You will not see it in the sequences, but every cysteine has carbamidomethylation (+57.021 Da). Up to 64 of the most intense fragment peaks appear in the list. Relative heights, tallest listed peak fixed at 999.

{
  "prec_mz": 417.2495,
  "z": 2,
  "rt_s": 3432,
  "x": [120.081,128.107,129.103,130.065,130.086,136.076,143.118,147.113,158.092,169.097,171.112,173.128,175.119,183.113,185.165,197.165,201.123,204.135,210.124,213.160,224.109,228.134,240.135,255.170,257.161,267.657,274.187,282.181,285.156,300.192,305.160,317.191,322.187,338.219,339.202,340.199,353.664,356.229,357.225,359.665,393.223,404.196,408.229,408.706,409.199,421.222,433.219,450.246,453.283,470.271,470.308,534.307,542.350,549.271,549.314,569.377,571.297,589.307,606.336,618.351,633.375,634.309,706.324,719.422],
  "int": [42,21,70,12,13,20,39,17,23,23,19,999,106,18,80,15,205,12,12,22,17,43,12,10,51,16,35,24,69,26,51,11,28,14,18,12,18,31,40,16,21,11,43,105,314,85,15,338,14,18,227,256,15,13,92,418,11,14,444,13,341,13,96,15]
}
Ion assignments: y1 +R 175.12, y2 +V 274.19, y3 +M(+15.99) 421.22, y4 +L 534.31, y4++ 267.66, y5 +V 633.38, y5++ 317.19, b2 +SL 201.12, b3 +V 300.19, y1-NH3 158.09, y2-NH3 257.16, y3-CH4SO 357.23, y3-NH3 404.20, y4-CH4SO 470.31, y5-CH4SO 569.38, b2-H2O 183.11, b3-H2O 282.18, a2 173.13, LV-CO internal 185.17, LV internal 213.16
Assignment: SLVLM(+15.99)VR - near certain
Intensity explained: 57%
Cleavages seen: 5 of 6
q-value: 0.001

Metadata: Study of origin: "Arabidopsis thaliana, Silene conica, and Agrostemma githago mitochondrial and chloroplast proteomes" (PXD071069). Experimental condition: organism: Arabidopsis thaliana; strain: Col-0; material: purified chloroplasts from rosette leaves; time: about 9 weeks after sowing; medium: potting mix, short day (10 h light); extract: PreOmics iST lysis, S-trap tryptic digest. Digested with trypsin. Measured on Q Exactive HF (HCD).